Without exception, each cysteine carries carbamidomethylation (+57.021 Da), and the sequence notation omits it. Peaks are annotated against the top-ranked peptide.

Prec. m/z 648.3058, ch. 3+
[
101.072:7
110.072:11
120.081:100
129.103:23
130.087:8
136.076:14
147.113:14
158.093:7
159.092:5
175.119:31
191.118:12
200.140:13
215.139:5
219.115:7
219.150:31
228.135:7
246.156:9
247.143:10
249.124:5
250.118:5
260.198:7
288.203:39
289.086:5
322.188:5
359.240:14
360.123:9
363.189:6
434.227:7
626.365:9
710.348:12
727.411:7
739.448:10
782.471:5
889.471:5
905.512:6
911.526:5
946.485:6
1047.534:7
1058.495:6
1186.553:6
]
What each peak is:
175.12 y1
246.16 y2
710.35 y6
1058.50 y9
1186.55 y10
219.12 b2
158.09 y1-NH3
191.12 a2
200.14 int. VQ-CO
228.14 int. VQ
249.12 int. TF
101.07 imm. Q
110.07 imm. H
120.08 imm. F
Assignment: FAQSSHVQNSFSTFEAR [strong]
Modified residues: none
Calculated mass: 1941.8969 Da
Precursor error: -0.7 ppm
Bond coverage: 6 of 16
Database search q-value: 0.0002
Organism: Neurospora crassa
Measured neutral mass: 1941.896 Da

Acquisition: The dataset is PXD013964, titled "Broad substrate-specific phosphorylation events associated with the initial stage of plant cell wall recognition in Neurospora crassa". Organism(s): Neurospora crassa. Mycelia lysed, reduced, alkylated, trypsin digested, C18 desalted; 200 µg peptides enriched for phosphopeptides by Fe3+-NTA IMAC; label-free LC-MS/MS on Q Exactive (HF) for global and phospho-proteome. Experimental condition: strain: FGSC 2489; genotype: wild type; medium: Vogel's salts, pre-grown on 2% sucrose; treatment: D-galacturonic acid + L-rhamnose; dose: 1 mM each; time: 2 minute. Proteins were cut into peptides with trypsin.